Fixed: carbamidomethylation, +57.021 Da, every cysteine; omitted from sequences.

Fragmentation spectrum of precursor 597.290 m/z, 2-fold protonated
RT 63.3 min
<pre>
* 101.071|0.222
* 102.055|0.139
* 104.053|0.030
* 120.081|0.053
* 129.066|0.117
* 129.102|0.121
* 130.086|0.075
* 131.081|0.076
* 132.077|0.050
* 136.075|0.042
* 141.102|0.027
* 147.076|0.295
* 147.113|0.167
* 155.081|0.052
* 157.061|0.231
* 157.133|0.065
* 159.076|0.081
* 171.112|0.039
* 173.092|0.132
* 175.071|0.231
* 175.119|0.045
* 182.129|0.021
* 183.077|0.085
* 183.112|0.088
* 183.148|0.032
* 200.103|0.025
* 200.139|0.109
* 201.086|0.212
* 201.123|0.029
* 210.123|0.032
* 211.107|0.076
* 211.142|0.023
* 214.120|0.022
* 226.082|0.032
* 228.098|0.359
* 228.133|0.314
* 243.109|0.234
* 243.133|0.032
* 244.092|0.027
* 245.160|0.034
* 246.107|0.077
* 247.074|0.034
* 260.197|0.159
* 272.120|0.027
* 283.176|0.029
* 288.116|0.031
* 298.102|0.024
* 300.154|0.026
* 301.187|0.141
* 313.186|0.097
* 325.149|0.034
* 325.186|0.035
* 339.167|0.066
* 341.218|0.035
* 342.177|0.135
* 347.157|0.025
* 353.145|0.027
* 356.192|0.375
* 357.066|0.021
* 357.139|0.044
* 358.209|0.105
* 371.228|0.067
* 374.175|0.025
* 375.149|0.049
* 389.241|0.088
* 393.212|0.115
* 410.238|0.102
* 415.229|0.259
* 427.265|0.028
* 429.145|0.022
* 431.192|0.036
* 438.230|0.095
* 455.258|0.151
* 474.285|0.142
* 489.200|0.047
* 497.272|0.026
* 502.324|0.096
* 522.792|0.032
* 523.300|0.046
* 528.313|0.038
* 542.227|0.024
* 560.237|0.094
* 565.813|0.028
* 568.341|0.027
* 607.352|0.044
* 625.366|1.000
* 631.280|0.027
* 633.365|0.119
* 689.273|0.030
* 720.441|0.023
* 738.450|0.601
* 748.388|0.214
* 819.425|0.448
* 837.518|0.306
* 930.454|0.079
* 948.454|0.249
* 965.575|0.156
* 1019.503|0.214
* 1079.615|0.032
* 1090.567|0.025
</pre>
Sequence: SSAEADMLELK (confident, 99%)
PTMs: none
Elemental formula: C49H84N12O20S
Theoretical neutral mass: 1192.5646 Da
Bonds covered: 9 of 10
Explained peaks:
mz,ion
102.055,imm(E)
104.053,imm(M)
129.102,y1-H2O
130.086,y1-NH3
147.076,a2
147.113,y1
157.061,b2-H2O
175.071,b2
228.098,b3-H2O
246.107,b3
260.197,y2
288.116,int. SAE
347.157,a4
357.139,b4-H2O
371.228,y3-H2O
374.175,int. MLE
375.149,b4
389.241,y3
431.192,int. ADML
489.200,int. DMLE
502.324,y4
633.365,y5
748.388,y6
819.425,y7
930.454,y8-H2O
1019.503,y9

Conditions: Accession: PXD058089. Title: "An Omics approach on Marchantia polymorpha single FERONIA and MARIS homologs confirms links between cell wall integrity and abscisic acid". The material is from Marchantia polymorpha. The sample: run type: fraction series; material: thallus with rhizoids; pooled conditions: Tak-1, Tak-2, Mpfer-1, Mpmri-1; extract: strong cation exchange fractionation; fraction: SCX fraction 5. Peptides were generated by digestion with trypsin. Note that the data were acquired on Q Exactive Plus with HCD fragmentation.